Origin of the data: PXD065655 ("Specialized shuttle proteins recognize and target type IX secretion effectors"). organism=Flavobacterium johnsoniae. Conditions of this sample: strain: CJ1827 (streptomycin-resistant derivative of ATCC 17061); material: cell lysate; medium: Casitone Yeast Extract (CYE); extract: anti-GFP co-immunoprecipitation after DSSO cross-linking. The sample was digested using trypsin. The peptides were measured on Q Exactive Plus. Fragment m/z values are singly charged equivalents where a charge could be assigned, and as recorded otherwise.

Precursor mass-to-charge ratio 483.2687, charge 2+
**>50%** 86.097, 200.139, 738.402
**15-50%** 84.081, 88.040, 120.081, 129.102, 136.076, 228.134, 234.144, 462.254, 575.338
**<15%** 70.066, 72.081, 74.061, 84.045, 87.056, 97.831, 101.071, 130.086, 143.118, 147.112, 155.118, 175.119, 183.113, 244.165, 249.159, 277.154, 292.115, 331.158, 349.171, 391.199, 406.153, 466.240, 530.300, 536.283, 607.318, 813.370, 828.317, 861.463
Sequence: NLYLLDSK
Posterior probability: 99%
Alternative assignments: none
Chemical formula: C44H72N10O14; Mass error: -0.1 ppm; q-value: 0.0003; Residues the ladder does not order: N1-L2
Annotation: imm. K-NH3 84.081 | imm. L/I 86.097 | a1 87.056 | imm. D 88.040 | y1-H2O 129.102 | y1-NH3 130.086 | imm. Y 136.076 | y1 147.112 | a2 200.139 | b2 228.134 | y2 234.144 | int LY-CO 249.159 | int LY 277.154 | y3-H2O 331.158 | y3 349.171 | b3 391.199 | y4 462.254 | y5 575.338 | y6 738.402